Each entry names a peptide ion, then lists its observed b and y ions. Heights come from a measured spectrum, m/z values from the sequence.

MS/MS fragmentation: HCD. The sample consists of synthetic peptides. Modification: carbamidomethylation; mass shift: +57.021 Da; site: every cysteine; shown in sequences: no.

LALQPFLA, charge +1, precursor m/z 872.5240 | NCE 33
185.13	43	b2
203.14	15	y2
298.21	30	b3
350.21	7	y3
426.27	15	b4
447.26	100	y4
523.32	6	b5
575.32	4	y5
670.39	10	b6
783.48	7	b7

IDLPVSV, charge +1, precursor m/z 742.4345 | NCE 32
205.12	17	y2
229.12	20	b2
304.19	5	y3
342.20	16	b3
401.24	100	y4
439.26	18	b4
514.32	17	y5
538.32	7	b5
625.36	3	b6

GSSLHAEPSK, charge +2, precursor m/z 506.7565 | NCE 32
145.06	8	b2
147.11	87	y1
234.14	26	y2
331.20	100	y3
334.67	22	y6²⁺
391.21	19	y7²⁺
434.73	40	y8²⁺
478.25	27	y9²⁺
482.24	18	b5
531.28	44	y5
553.27	18	b6
668.34	79	y6
682.32	87	b7
781.42	15	y7
866.40	20	b9
868.45	20	y8

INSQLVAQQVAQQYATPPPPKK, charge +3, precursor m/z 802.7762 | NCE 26
147.11	3	y1
228.13	54	b2
315.17	18	b3
372.26	3	y3
443.22	22	b4
469.31	9	y4
556.31	15	b5
566.37	7	y5
627.85	3	y11²⁺
655.38	11	b6
663.42	53	y6
712.90	4	y13²⁺
764.47	12	y7
776.93	13	y14²⁺
835.50	14	y8
840.96	19	y15²⁺
854.47	7	b8
876.48	93	y16²⁺
926.01	100	y17²⁺
982.55	81	y18²⁺
998.57	15	y9
1046.58	20	y19²⁺
1081.60	12	b10
1090.10	93	y20²⁺
1126.63	11	y10
1147.12	27	y21²⁺
1152.64	12	b11
1254.68	7	y11
1325.72	16	y12
1424.79	6	y13
1552.85	3	y14
1680.91	2	y15

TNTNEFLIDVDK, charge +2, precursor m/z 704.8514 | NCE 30
147.11	18	y1
216.10	100	b2
262.14	42	y2
317.15	19	b3
361.21	32	y3
476.24	89	y4
560.23	15	b5
589.32	60	y5
702.40	60	y6
707.30	2	b6
820.38	3	b7
849.47	86	y7
978.51	42	y8
1092.56	49	y9
1193.60	69	y10